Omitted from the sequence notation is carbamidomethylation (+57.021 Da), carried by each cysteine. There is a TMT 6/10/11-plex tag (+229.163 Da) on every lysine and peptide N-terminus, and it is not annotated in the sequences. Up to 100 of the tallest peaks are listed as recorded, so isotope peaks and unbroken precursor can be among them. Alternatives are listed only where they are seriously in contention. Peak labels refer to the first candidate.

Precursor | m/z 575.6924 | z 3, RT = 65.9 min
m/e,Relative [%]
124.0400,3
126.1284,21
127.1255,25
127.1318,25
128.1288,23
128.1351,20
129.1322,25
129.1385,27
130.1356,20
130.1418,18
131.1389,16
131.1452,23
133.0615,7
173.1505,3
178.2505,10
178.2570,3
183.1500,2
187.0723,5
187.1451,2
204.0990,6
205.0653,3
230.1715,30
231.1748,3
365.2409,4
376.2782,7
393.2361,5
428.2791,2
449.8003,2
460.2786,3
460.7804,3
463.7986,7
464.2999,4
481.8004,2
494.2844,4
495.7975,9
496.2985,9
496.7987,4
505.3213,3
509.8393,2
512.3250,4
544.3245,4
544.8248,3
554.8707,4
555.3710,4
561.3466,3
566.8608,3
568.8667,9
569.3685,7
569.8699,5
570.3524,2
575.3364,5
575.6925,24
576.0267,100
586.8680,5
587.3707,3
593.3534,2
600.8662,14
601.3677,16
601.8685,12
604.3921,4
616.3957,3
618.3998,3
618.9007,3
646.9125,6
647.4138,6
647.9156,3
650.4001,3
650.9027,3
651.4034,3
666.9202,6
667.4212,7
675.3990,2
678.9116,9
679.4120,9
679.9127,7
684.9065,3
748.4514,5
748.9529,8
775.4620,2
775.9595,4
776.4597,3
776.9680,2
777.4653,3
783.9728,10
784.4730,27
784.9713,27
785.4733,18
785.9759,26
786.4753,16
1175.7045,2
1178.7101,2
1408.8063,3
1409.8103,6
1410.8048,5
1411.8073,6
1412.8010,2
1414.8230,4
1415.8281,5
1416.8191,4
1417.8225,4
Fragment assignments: y1 at 376.2782, y2 at 505.3213, y3 at 604.3921, y5²⁺ at 509.8393, y6²⁺ at 566.8608, y7²⁺ at 616.3957, y8²⁺ at 666.9202, b1 at 393.2361, b2 at 494.2844, b3 at 593.3534, b6²⁺ at 561.3466, b8²⁺ at 675.3990, a1 at 365.2409, p³⁺ at 575.6925, cleaved tag at 230.1715, reporter at 126.1284, reporter at 127.1255, reporter at 127.1318, reporter at 128.1288, reporter at 128.1351, reporter at 129.1322, reporter at 129.1385, reporter at 130.1356, reporter at 130.1418, reporter at 131.1389, reporter at 131.1452, cleaved tag M+1 at 231.1748, y8²⁺ M+1 at 667.4212
Putative peptide: YTVNGKVEK (confidence 0.90)
Modified residues: only the fixed ones
Formula: C70[13C]12H136N15[15N]3O21
Monoisotopic mass: 1724.0441 Da
Bonds covered: 7 of 8
Order not shown by the fragments: G5-K6

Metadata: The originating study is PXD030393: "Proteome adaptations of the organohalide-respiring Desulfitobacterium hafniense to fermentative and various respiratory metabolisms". The sample analysed here came from Desulfitobacterium hafniense DCB-2. Sample details: strain: DCB-2; material: cells; extract: OFF-Gel peptide fraction; fraction: 11. Protease: trypsin. Setup: Orbitrap Fusion Lumos, HCD.